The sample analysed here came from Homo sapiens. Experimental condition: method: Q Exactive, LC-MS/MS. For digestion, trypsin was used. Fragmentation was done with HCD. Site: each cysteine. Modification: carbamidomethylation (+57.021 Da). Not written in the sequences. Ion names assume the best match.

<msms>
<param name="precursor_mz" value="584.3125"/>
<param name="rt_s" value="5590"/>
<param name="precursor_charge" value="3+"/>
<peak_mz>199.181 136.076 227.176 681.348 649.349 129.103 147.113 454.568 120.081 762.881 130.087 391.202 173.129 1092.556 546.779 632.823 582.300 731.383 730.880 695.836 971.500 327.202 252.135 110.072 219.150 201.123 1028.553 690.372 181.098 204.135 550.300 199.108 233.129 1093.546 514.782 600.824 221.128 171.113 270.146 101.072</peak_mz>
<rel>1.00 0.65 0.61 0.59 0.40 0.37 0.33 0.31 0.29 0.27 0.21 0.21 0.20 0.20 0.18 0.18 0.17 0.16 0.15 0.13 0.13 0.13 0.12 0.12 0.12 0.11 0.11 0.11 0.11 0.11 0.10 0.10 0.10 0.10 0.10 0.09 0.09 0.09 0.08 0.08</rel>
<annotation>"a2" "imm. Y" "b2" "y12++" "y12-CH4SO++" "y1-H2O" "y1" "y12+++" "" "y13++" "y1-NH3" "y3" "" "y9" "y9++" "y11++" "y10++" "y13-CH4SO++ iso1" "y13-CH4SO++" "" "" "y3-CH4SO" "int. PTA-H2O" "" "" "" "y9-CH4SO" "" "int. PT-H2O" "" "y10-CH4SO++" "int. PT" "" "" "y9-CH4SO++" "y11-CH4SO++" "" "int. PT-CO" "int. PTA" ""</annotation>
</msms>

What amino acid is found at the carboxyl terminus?
The residue is lysine (K).

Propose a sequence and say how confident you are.
IIYPTAPPRSYTPM(+15.99)K - confident